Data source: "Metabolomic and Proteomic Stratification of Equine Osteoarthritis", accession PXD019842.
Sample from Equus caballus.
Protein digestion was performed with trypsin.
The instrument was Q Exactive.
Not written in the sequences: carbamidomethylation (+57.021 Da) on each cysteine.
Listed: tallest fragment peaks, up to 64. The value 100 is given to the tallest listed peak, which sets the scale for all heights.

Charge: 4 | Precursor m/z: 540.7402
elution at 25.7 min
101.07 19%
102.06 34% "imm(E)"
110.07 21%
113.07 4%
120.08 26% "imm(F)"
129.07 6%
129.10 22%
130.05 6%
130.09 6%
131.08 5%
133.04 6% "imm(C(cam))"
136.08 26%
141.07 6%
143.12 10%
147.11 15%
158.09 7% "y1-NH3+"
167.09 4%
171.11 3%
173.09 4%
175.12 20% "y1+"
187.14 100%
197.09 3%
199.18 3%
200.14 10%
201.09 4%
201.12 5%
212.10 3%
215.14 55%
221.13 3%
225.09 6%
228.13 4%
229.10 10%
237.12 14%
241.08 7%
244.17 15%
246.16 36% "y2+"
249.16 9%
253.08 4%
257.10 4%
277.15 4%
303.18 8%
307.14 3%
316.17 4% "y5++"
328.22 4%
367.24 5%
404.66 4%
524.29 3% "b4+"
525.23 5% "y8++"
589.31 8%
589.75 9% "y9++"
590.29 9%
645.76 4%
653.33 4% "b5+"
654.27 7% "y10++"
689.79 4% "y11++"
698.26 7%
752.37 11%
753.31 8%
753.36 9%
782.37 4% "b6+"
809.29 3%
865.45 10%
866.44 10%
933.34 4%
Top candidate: KFTFEEAEEECENRDAR [high, 99%]
Molecular formula: C89H134N26O35S | Mass error: +4.2 ppm | Share of listed intensity explained: 24% | Cleavages seen: 9 of 16 | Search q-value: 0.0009 | Protein: Versican core protein (VCAN, A0A5F5PVK6)